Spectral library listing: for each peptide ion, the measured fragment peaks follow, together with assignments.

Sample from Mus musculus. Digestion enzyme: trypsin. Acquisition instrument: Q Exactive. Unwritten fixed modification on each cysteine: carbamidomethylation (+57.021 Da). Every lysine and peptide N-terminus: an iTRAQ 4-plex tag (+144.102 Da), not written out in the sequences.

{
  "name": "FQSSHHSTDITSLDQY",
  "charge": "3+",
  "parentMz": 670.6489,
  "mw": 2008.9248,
  "mz_values": [586.266, 136.076, 348.236, 110.071, 577.260, 731.360, 293.113, 182.081, 684.327, 292.129, 478.229, 291.215, 145.108, 434.712, 628.811, 713.348, 642.808, 247.108, 703.366, 165.055, 718.838, 163.118, 173.128, 441.172, 594.301, 576.292, 348.119, 244.093, 259.152, 292.177, 409.738, 201.123, 458.274, 320.136, 175.119, 120.081, 420.715, 133.061, 249.098, 568.255, 408.140, 463.264, 585.765, 507.267, 406.195, 868.420, 469.223, 101.071, 519.746, 1171.526, 229.118, 633.369, 316.150, 968.520, 420.236, 454.278, 331.092, 225.098, 727.841, 1027.421, 459.271, 258.193, 171.077, 571.359],
  "intensity_values": [100, 26, 23, 22, 20, 19, 19, 17, 16, 16, 15, 15, 14, 13, 13, 12, 12, 12, 11, 11, 11, 10, 10, 10, 9, 9, 9, 9, 9, 8, 8, 8, 8, 8, 8, 7, 7, 7, 7, 6, 6, 6, 6, 6, 5, 5, 5, 5, 5, 5, 5, 5, 5, 5, 5, 5, 5, 4, 4, 4, 4, 4, 4, 4],
  "assignment": ["b(9)++", "immonium Y", "", "immonium H", "b(9)-H2O++", "b(5)", "y(2)-NH3", "y(1)", "b(11)-H2O++", "y(2)-H2O", "b(7)++", "", "whole tag", "b(6)++", "", "b(5)-H2O", "b(10)++", "", "a(5)", "", "", "", "int SL-CO", "int HSTD", "b(4)", "b(4)-H2O", "", "int DQ", "", "b(1)", "", "int SL", "", "", "", "immonium F", "", "", "", "", "y(3)-NH3", "", "", "b(3)", "", "b(6)", "b(7)-H2O++", "immonium Q", "b(8)-H2O++", "b(9)", "int DI", "", "int SLD", "", "b(2)", "", "", "int SH", "b(12)-H2O++", "", "", "", "", ""]
}
How sure: near certain, 99%

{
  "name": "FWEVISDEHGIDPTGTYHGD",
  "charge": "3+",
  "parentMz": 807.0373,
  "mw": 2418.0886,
  "mz_values": [110.071, 454.277, 607.300, 291.215, 328.125, 706.368, 136.076, 258.090, 145.109, 331.209, 175.119, 292.178, 183.149, 847.356, 405.106, 276.064, 423.198, 120.081, 552.246, 981.549, 195.088, 682.391, 517.289, 519.151, 868.469, 622.296, 159.092, 319.172, 786.876, 569.304, 1021.519, 232.141, 316.129, 819.455, 657.350, 664.348, 673.322, 273.168, 586.312, 489.296, 301.130, 227.139, 604.325, 240.098, 339.166, 672.823, 230.096, 1150.557, 483.304, 512.252, 178.212, 491.189, 549.316, 754.304, 689.379, 133.043, 415.198, 267.109, 357.176, 211.144, 685.419, 675.357, 587.214, 649.261],
  "intensity_values": [100, 58, 50, 47, 44, 43, 38, 30, 29, 27, 25, 23, 22, 21, 19, 18, 17, 16, 16, 16, 16, 16, 15, 14, 14, 14, 13, 13, 13, 13, 13, 11, 11, 11, 11, 11, 10, 10, 10, 10, 9, 9, 9, 9, 9, 9, 9, 9, 9, 8, 8, 8, 8, 8, 8, 8, 8, 8, 8, 8, 8, 8, 7, 7],
  "assignment": ["immonium H", "", "b(3)", "", "y(3)", "b(4)", "immonium Y", "", "whole tag", "", "", "b(1)", "", "y(8)", "", "", "int HGID", "immonium F", "", "", "", "", "", "", "", "", "immonium W", "", "b(12)++", "", "b(7)", "", "y(6)-H2O++", "b(5)", "", "", "b(10)++ isotope", "", "", "", "", "", "", "", "", "b(10)++", "", "b(8)", "", "", "", "y(4)", "", "", "", "", "int WEV", "", "int PTGT", "", "", "", "", "y(6)"]
}
How sure: near certain, 99%